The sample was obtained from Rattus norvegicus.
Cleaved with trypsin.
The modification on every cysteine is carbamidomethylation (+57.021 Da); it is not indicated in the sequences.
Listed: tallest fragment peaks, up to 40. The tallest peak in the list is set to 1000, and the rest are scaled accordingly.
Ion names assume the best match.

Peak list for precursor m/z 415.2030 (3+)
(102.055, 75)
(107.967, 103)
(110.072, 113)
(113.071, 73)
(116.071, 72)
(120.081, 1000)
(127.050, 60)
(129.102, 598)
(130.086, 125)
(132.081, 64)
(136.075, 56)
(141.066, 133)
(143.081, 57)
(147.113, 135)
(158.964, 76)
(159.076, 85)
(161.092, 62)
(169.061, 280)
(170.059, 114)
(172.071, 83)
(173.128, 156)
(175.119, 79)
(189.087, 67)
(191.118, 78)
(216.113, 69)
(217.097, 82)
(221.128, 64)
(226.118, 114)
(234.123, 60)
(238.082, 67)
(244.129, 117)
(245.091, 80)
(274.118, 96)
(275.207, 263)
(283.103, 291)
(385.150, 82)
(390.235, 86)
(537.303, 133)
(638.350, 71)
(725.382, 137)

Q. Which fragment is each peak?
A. 147.11 [y1], 275.21 [y2], 390.24 [y3], 537.30 [y4], 638.35 [y5], 725.38 [y6], 129.10 [y1-H2O], 130.09 [y1-NH3], 169.06 [b2-H2O], 283.10 [b3-H2O], 102.06 [a1], 159.08 [a2], 161.09 [internal ST-CO], 172.07 [internal GN], 189.09 [internal ST], 244.13 [internal DK], 120.08 [F immonium]

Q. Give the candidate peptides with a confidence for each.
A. EGNFASTFDKK 0.99

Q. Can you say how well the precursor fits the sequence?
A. Using the theoretical m/z of 415.2033, one obtains an error of -0.7 ppm.

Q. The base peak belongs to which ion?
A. It is F immonium at m/z 120.081: the immonium ion of phenylalanine.

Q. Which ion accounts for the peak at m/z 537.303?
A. Identity of m/z 537.303: y4 - the last 4 residues (FDKK), charge 1+.